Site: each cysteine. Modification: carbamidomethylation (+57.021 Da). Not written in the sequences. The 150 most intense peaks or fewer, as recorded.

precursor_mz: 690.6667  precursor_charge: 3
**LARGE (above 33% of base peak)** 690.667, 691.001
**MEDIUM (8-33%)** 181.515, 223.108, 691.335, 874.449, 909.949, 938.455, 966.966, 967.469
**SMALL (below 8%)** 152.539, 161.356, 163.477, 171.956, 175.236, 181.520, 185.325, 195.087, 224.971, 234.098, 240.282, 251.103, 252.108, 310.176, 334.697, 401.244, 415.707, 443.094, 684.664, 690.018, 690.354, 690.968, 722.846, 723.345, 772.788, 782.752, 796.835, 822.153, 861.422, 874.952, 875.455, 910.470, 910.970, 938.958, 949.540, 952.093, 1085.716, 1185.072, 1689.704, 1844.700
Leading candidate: HGGPPPMRPSAPFDGASTYK
Confidence: 90%
Not ruled out: none
Modifications: none
Taxon: Chlamydomonas reinhardtii
Observed mass: 2068.978 Da
Order not fixed by the main ion series: P5-R8, P9-D14, G15-T18, Y19-K20
Matched peaks: 690.667 -> parent³⁺ | 691.001 -> parent³⁺ isotope | 691.335 -> parent³⁺ 2nd isotope | 938.455 -> y18²⁺ | 966.966 -> y19²⁺ | 909.949 -> y17²⁺ | 967.469 -> y19²⁺ isotope | 195.087 -> b2 | 684.664 -> parent-H2O³⁺ | 938.958 -> y18²⁺ isotope | 722.846 -> b14²⁺ | 723.345 -> b14²⁺ isotope | 415.707 -> b8²⁺ | 861.422 -> y16²⁺ | 234.098 -> b3-H2O | 310.176 -> y2

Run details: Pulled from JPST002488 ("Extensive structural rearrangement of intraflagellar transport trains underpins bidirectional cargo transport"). The sample is from Chlamydomonas reinhardtii. Sample conditions: strain: CC-4422 (dhc1b-3, mt+); genotype: dhc1b-3 temperature-sensitive dynein-2 heavy chain mutant; material: cilia; treatment: 34 °C for 10 hours, in situ DSSO cross-linking; medium: Tris-acetate-phosphate (TAP); extract: DSSO cross-linked peptides, size exclusion chromatography fraction; fraction: SEC C4. Proteins were cut into peptides with trypsin. Mass spectrometer: Orbitrap Eclipse.